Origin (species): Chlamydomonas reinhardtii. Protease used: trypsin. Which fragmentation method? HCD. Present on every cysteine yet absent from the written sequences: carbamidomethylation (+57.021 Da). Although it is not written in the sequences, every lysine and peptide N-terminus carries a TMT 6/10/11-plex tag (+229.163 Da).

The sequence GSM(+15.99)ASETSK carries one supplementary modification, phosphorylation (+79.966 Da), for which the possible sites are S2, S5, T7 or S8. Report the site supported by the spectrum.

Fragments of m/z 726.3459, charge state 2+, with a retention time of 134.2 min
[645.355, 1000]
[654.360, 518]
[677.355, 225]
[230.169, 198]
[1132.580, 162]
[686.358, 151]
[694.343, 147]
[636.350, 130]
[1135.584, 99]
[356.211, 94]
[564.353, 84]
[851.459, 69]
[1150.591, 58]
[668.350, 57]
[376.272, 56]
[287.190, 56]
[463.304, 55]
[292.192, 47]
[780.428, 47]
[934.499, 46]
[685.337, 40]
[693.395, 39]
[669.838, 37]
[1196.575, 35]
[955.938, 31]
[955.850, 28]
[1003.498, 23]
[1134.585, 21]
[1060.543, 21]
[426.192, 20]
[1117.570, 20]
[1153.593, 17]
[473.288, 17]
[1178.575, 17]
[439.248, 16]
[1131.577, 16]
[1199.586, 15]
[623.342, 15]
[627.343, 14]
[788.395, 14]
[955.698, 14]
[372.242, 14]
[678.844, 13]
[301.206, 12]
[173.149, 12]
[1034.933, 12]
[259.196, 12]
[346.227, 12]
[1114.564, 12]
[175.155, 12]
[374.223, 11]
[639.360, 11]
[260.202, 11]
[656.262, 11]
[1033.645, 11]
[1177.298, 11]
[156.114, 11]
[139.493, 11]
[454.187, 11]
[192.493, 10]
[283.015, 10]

The residue carrying it is S2: GS(+79.97)M(+15.99)ASETSK. b2 at 454.187, y5 at 780.428 and y6 at 851.459 will fit S2 but will not fit S5. Ion evidence (y3 at 564.353, y5 at 780.428 and y6 at 851.459) fits S2, not T7. The observation of y2 at 463.304, y3 at 564.353 and y6 at 851.459 is consistent with S2 and inconsistent with S8.

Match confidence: 0.99
Ion assignments:
376.272  y1
463.304  y2
564.353  y3
693.395  y4
780.428  y5
851.459  y6
287.190  b1
454.187  b2
934.499  y7-CH4SO
356.211  b2-H3PO4
259.196  a1
426.192  a2
677.355  parent-H3PO4²⁺
694.343  parent-CH4SO²⁺
230.169  intact tag